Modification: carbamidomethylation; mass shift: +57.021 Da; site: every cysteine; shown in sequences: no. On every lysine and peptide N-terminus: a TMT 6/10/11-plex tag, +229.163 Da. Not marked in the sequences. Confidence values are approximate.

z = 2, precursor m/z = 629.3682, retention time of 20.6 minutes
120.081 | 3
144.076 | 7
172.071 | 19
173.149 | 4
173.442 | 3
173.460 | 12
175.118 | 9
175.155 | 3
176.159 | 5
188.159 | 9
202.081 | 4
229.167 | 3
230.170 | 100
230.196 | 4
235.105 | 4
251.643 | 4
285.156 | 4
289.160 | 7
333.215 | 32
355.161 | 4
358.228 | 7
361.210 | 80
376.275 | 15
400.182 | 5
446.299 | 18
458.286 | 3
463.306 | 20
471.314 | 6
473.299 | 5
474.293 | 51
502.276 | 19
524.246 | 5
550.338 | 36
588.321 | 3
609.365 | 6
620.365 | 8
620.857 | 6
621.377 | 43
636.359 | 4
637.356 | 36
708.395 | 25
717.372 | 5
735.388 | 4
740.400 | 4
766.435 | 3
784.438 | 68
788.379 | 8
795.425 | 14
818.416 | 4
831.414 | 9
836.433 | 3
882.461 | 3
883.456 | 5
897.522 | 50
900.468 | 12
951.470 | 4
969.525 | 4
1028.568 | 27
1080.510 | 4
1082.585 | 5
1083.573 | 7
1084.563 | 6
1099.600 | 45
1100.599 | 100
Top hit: MLYASSK
Reliability: toss-up
Alternatives: MIYASSK (toss-up)
Neutral mass: 1256.722 Da
Ions assigned (best match): y1 = 376.275, y2 = 463.306, y3 = 550.338, y4 = 621.377, y5 = 784.438, y6 = 897.522, b1 = 361.210, b2 = 474.293, b3 = 637.356, b4 = 708.395, b5 = 795.425, b6 = 882.461, y5-H2O = 766.435, a1 = 333.215, a2 = 446.299, a3 = 609.365, precursor-H2O^2 = 620.365, precursor-NH3^2 = 620.857, int YA = 235.105, cleaved tag = 230.170

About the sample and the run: The sample was obtained from Arabidopsis thaliana. Experimental condition: material: seedling. Proteolytic enzyme: trypsin. Which instrument and fragmentation? Q Exactive and HCD.